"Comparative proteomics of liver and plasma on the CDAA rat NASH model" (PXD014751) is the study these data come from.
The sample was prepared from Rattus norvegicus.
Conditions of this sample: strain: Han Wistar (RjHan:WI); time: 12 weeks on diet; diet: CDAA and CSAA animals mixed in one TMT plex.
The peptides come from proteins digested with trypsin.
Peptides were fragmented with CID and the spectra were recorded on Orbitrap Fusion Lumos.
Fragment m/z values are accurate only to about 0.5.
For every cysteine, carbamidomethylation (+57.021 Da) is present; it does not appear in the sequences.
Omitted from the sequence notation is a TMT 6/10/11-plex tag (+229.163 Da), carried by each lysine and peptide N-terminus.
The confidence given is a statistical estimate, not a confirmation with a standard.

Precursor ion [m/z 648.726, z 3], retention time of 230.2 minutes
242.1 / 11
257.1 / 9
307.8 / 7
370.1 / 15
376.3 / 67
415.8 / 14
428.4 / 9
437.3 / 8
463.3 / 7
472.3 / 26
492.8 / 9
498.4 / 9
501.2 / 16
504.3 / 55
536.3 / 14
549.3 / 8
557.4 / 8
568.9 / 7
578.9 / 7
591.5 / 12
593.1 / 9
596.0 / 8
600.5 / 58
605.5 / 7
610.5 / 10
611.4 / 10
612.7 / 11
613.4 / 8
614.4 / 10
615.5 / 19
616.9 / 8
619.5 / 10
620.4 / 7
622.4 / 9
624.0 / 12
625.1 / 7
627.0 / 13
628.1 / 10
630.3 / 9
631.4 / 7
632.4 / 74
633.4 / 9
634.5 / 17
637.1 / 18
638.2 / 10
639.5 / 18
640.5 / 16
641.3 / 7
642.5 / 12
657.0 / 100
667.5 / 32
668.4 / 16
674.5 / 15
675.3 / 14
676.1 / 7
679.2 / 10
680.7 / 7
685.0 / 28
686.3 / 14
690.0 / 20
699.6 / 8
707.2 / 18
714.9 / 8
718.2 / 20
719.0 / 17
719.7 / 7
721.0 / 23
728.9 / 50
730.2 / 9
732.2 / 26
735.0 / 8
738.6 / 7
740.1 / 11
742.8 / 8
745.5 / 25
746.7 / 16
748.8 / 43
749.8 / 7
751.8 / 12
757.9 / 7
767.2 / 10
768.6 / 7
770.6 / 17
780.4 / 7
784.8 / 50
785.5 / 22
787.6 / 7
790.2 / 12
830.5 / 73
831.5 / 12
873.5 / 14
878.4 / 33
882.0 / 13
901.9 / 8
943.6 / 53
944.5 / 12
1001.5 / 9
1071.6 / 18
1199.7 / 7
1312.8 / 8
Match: LSMLGVIQQLQQK (firm)
Chemical formula: C81[13C]8H156N20[15N]2O23S
Monoisotopic mass: 1943.1643 Da
Backbone bonds with an ion: 9 of 12
From protein: UDP-glucuronosyltransferase 1A1 (Ugt1a1, Q64550)
Residues: 43-55
Species: Rattus norvegicus
Observed mass: 1943.156 Da
Termini: one end was not made by the enzyme
Marked peaks:
- 376.3: y1
- 415.8: b6^2+
- 437.3: y5^2+
- 463.3: b7-H2O^2+
- 472.3: b7^2+
- 501.2: y6^2+
- 504.3: y2
- 536.3: b8^2+
- 591.5: b9-H2O^2+
- 600.5: b9^2+
- 614.4: y3-H2O
- 632.4: y3
- 633.4: y3 isotope
- 657.0: b10^2+
- 674.5: b4
- 721.0: b11^2+
- 745.5: y4
- 746.7: y4 isotope
- 757.9: y11^2+
- 784.8: b12^2+
- 830.5: b6
- 831.5: b6 isotope
- 873.5: y5
- 943.6: b7
- 944.5: b7 isotope
- 1001.5: y6
- 1071.6: b8
- 1199.7: b9
- 1312.8: b10